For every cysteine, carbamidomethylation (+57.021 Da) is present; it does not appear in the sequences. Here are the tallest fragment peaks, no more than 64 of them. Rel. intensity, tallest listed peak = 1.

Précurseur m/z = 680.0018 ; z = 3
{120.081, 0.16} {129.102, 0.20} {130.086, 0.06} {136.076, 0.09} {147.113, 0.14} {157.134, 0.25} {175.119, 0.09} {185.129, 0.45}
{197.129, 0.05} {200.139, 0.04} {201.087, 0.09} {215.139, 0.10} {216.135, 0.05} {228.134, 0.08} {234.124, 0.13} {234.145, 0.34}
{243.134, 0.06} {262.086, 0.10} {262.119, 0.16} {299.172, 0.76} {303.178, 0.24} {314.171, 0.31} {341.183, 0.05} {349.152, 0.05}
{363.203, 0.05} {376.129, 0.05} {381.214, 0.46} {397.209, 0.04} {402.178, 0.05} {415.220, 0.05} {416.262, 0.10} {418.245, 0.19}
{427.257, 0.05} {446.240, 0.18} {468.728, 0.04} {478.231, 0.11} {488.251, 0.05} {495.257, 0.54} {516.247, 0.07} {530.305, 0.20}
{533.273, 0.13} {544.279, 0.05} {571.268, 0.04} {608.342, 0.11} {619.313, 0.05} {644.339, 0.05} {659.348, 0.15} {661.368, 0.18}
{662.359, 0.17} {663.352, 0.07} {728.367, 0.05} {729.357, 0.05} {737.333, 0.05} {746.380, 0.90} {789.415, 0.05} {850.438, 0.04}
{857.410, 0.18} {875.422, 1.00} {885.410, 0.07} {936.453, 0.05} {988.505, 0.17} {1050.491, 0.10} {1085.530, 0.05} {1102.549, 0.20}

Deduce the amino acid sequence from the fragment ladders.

The precursor, m/z 680.0018 with charge state 3+, has neutral mass 2036.984 Da.

Here is the y series, read from the C-terminus and starting from water plus a proton (19.018):
y1 175.119: +156.101 = R
y? 303.178: +128.059 = tentatively Q, or A + G, order unknown
y? 416.262: +113.084 = L/I
y? 530.305: +114.043 = N
y? 659.348: +129.043 = E
y? 746.380: +87.032 = S
y? 875.422: +129.042 = E
y? 988.505: +113.083 = L/I
y? 1102.549: +114.044 = N
What remains between the final y ion and the whole peptide (MH+)? 935.44 = a stretch of undetermined residues

b fragments, read from the N-terminus, starting with one proton (1.007):
b2 185.129: +184.122 = tentatively A + L/I, order unknown
b3 314.171: +129.042 = E
b4 427.257: +113.086 = L/I
b? 789.415: +362.158 = a stretch of undetermined residues
b? 936.453: +147.038 = M(+15.99)
b? 1050.491: +114.038 = N

That gives <gap 184.122>EL<gap 362.158>M[Oxidation]NLESENL<gap 128.059>R; these steps do not settle the rest. I and L are not distinguished.

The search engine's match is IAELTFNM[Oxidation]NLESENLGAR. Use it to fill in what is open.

184.122 = IA (calculated 184.121)
362.158 = TFN (calculated 362.159)
128.059 = GA (calculated 128.059)
Peptide mass: 2036.984 Da (calculated).

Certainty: 99%
Fragment ions: 175.119: y1, 303.178: y3, 416.262: y4, 530.305: y5, 659.348: y6, 746.380: y7, 875.422: y8, 988.505: y9, 1102.549: y10, 185.129: b2, 314.171: b3, 427.257: b4, 789.415: b7, 936.453: b8, 1050.491: b9, 728.367: y7-H2O, 729.357: y7-NH3, 857.410: y8-H2O, 1085.530: y10-NH3, 157.134: a2, 197.129: int LT-H2O, 200.139: int NL-CO, 201.087: int AE, 215.139: int LT, 228.134: int NL, 234.124: int FN-CO, 243.134: int EL, 262.086: int NM[Oxidation], 262.119: int FN, 376.129: int NM[Oxidation]N, 415.220: int AELT, 120.081: imm. F